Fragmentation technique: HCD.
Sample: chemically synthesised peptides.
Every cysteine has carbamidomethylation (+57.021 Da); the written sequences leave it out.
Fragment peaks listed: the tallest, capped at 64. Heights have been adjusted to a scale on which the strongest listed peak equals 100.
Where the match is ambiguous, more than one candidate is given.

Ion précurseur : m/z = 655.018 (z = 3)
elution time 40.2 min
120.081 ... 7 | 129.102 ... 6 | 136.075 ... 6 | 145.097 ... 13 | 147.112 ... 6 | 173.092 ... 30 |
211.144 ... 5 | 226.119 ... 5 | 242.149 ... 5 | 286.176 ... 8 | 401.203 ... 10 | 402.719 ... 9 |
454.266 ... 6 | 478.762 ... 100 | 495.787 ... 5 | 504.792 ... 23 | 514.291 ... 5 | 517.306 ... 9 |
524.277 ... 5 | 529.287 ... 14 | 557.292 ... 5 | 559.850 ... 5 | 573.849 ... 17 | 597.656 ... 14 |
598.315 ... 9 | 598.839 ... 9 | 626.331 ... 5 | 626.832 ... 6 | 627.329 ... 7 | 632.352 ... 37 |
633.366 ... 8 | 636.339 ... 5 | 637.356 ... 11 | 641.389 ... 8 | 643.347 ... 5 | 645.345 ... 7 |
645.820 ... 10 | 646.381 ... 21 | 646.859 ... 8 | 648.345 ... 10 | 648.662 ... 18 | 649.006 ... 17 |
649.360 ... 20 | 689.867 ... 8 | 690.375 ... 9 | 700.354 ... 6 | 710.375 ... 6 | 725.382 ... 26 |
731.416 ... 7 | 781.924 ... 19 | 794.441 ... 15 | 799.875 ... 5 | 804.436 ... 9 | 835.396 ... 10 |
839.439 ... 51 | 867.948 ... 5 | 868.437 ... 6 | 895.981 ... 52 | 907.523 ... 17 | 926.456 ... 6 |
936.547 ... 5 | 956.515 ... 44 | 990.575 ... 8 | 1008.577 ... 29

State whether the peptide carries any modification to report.
No, nothing to report.

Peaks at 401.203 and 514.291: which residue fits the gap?
The match is leucine or isoleucine (L/I): gap 113.088, residue mass 113.084.

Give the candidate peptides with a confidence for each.
TALDLADPSAKAVLTGEYK
Estimated confidence: 0.99

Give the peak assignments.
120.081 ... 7 unassigned | 129.102 ... 6 y1-H2O | 136.075 ... 6 Y immonium | 145.097 ... 13 a2 | 147.112 ... 6 y1 | 173.092 ... 30 b2 |
211.144 ... 5 unassigned | 226.119 ... 5 unassigned | 242.149 ... 5 unassigned | 286.176 ... 8 b3 | 401.203 ... 10 b4 | 402.719 ... 9 unassigned |
454.266 ... 6 unassigned | 478.762 ... 100 unassigned | 495.787 ... 5 y9-H2O²⁺ | 504.792 ... 23 y9²⁺ | 514.291 ... 5 b5 | 517.306 ... 9 unassigned |
524.277 ... 5 unassigned | 529.287 ... 14 unassigned | 557.292 ... 5 unassigned | 559.850 ... 5 unassigned | 573.849 ... 17 unassigned | 597.656 ... 14 y17³⁺ |
598.315 ... 9 unassigned | 598.839 ... 9 unassigned | 626.331 ... 5 unassigned | 626.832 ... 6 unassigned | 627.329 ... 7 unassigned | 632.352 ... 37 y12²⁺ |
633.366 ... 8 unassigned | 636.339 ... 5 unassigned | 637.356 ... 11 unassigned | 641.389 ... 8 unassigned | 643.347 ... 5 unassigned | 645.345 ... 7 unassigned |
645.820 ... 10 unassigned | 646.381 ... 21 unassigned | 646.859 ... 8 unassigned | 648.345 ... 10 unassigned | 648.662 ... 18 unassigned | 649.006 ... 17 precursor-H2O³⁺ |
649.360 ... 20 unassigned | 689.867 ... 8 y13²⁺ | 690.375 ... 9 unassigned | 700.354 ... 6 b7 | 710.375 ... 6 y6 | 725.382 ... 26 y14²⁺ |
731.416 ... 7 unassigned | 781.924 ... 19 y15²⁺ | 794.441 ... 15 unassigned | 799.875 ... 5 unassigned | 804.436 ... 9 unassigned | 835.396 ... 10 unassigned |
839.439 ... 51 y16²⁺ | 867.948 ... 5 unassigned | 868.437 ... 6 unassigned | 895.981 ... 52 y17²⁺ | 907.523 ... 17 unassigned | 926.456 ... 6 unassigned |
936.547 ... 5 unassigned | 956.515 ... 44 unassigned | 990.575 ... 8 y9-H2O | 1008.577 ... 29 y9